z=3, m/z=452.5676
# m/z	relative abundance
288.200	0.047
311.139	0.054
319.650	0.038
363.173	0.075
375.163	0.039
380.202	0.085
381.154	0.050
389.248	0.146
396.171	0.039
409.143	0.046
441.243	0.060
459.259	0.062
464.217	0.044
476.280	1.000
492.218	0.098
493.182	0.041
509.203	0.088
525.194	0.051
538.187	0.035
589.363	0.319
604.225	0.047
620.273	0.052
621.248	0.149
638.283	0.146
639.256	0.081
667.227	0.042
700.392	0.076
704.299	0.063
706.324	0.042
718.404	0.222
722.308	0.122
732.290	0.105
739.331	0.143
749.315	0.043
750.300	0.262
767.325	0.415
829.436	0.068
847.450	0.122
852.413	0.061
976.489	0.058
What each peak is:
288.200 → y2
389.248 → y3
476.280 → y4
589.363 → y5
718.404 → y6
847.450 → y7
976.489 → y8
380.202 → b3
638.283 → b5
319.650 → b5²⁺
767.325 → b6
700.392 → y6-H2O
829.436 → y7-H2O
363.173 → b3-NH3
492.218 → b4-NH3
620.273 → b5-H2O
749.315 → b6-H2O
750.300 → b6-NH3
375.163 → b6-H2O²⁺
739.331 → a6
525.194 → internal-HEEE
Possible identities:
* KNHEEEISTLR: confident, 99%
Mods: none; Molecular formula: C56H94N18O21; Monoisotopic mass: 1354.6841 Da; Precursor mass error: -2.3 ppm; Cleavages seen: 7 of 10; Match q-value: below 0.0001; Taxon: Homo sapiens; Observed mass: 1354.681 Da

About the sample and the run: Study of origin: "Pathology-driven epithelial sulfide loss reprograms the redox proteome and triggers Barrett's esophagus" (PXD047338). The specimen is from Homo sapiens. Recorded for this sample: material: esophageal biopsy. The protease used was trypsin. Source instrument: timsTOF Pro 2.